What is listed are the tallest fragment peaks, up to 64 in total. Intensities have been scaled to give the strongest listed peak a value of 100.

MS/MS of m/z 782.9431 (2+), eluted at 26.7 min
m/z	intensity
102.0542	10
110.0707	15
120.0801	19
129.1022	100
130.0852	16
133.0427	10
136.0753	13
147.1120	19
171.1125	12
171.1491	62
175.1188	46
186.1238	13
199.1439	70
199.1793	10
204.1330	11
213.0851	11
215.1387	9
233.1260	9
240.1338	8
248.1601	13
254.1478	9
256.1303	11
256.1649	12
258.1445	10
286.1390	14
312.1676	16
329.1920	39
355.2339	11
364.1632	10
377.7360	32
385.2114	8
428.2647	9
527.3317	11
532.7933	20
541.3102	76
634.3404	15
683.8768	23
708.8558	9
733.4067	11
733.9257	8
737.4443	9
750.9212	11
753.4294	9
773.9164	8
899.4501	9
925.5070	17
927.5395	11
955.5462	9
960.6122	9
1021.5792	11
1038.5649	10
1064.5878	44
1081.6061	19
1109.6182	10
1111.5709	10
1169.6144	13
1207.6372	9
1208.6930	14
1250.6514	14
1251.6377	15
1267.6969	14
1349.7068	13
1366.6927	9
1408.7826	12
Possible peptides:
* VVVGEPTEARVVPGR, probability 99%
Formula: C68H117N21O21
Cleavages seen: 10 of 14
Order taken from the database: P6-E8, A9-R10, P13-G14
Annotation: y1 = 175.12 | y3 = 329.19 | y4 = 428.26 | y5 = 527.33 | y7²⁺ = 377.74 | y10 = 1081.61 | y10²⁺ = 541.31 | y12 = 1267.70 | y12²⁺ = 634.34 | y13²⁺ = 683.88 | y14²⁺ = 733.41 | b2 = 199.14 | b4 = 355.23 | b10 = 1038.56 | y3-NH3 = 312.17 | y7-NH3 = 737.44 | y10-NH3 = 1064.59 | y10-NH3²⁺ = 532.79 | y12-NH3 = 1250.65 | y13-NH3 = 1349.71 | a2 = 171.15 | int(VPG) = 254.15 | int(VVG) = 256.16 | int(VGE) = 286.14 | immonium E = 102.05

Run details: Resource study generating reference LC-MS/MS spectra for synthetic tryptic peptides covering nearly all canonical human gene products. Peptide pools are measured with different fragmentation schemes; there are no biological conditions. Recorded for this sample: run type: standard. Precursors were fragmented using HCD. Material: synthetic peptides.